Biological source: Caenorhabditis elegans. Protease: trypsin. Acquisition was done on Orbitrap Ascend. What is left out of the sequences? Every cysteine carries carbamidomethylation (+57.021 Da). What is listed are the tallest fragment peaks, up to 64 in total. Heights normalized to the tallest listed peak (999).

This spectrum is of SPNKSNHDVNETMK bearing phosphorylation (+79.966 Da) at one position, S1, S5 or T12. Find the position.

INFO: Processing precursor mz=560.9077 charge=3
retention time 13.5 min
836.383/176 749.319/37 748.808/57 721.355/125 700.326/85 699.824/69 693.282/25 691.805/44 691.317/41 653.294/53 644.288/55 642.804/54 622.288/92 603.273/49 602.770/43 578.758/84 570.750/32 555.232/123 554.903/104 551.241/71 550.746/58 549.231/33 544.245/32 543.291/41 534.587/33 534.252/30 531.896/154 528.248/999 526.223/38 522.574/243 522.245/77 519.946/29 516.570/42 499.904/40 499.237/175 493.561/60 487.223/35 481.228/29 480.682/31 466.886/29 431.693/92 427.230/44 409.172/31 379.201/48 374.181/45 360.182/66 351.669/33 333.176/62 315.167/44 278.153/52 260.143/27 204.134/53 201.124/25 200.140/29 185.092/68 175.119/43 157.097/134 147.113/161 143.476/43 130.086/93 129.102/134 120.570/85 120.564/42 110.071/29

b2 at 185.092, b4 at 427.230 and y12++ at 748.808: consistent with S5, not with S1. S5 accounts for y5 at 622.288, y6 at 721.355 and y7 at 836.383, which T12 cannot do. The site is S5, and the peptide is written SPNKS[Phospho]NHDVNETMK.

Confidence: secure, 99%
Fragment ions:
y1: 147.11
y2: 278.15
y3: 379.20
y5: 622.29
y6: 721.36
y7: 836.38
y8++: 487.22
y9++: 544.25
y12++: 748.81
y13+++: 531.90
b2: 185.09
b4: 427.23
b8++: 480.68
y1-H2O: 129.10
y1-NH3: 130.09
y2-H2O: 260.14
y10-H3PO4++: 578.76
y11-H3PO4++: 642.80
y12-H3PO4++: 699.82
b7-H3PO4++: 374.18
b8-H3PO4++: 431.69
b9-H3PO4++: 481.23
b11-H3PO4++: 602.77
b12-H3PO4++: 653.29
b12-H2O++: 693.28
a2: 157.10
prec-H3PO4+++: 528.25
prec-H2O+++: 554.90
prec-NH3+++: 555.23
Imm-H: 110.07
b11-H3PO4++ 13C: 603.27
y12-H3PO4++ 13C: 700.33